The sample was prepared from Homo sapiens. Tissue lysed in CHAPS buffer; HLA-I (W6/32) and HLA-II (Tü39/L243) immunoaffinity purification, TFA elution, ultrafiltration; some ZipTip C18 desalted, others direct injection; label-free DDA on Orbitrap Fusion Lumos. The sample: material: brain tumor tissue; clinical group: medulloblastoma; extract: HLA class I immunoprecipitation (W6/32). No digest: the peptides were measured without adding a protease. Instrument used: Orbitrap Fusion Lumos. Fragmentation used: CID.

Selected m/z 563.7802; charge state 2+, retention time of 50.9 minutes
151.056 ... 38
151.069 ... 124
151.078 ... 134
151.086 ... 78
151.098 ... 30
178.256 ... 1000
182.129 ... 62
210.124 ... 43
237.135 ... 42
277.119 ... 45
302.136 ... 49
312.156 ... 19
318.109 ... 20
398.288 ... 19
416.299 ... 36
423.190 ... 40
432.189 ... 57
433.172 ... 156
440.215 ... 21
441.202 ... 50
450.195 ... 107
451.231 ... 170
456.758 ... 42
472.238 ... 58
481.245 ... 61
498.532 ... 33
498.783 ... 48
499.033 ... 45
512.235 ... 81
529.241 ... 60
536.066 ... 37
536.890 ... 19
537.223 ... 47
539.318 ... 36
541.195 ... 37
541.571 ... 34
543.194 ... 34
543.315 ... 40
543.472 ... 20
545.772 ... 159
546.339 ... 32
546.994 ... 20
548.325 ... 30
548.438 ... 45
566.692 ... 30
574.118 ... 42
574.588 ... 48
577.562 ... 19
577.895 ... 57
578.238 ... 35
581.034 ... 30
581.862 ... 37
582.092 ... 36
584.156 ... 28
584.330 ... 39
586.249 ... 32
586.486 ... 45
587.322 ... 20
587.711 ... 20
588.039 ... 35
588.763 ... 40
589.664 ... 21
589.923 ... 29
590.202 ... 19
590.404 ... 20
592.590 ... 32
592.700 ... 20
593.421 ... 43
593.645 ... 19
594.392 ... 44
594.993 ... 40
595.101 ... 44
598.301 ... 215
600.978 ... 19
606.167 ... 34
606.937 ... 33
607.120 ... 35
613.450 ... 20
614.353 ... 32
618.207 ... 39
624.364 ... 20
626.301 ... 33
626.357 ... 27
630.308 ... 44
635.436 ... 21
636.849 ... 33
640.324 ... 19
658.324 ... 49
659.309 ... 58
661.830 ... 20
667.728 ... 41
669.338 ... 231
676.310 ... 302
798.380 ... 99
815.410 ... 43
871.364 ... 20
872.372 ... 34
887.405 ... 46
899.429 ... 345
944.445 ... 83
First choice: QVTEAFREF
Chance of being right: 0.99
PTMs: none; Formula: C51H75N13O16; Monoisotopic mass: 1125.5455 Da; Precursor mass error: +0.3 ppm; Explained intensity: 27%; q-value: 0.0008; Source protein: Inositol-trisphosphate 3-kinase B (ITPKB, P27987); Residues: 835-843; Protein's organism: Homo sapiens; Measured neutral mass: 1125.546 Da
Annotated peaks:
451.231: y3
598.301: y4
669.338: y5
798.380: y6
899.429: y7
481.245: b8++
277.119: y2-H2O
210.124: b2-H2O
312.156: b3-NH3
440.215: b4-H2O
441.202: b4-NH3
512.235: b5-NH3
658.324: b6-H2O
659.309: b6-NH3
815.410: b7-NH3
944.445: b8-NH3
472.238: b8-H2O++
302.136: int. TEA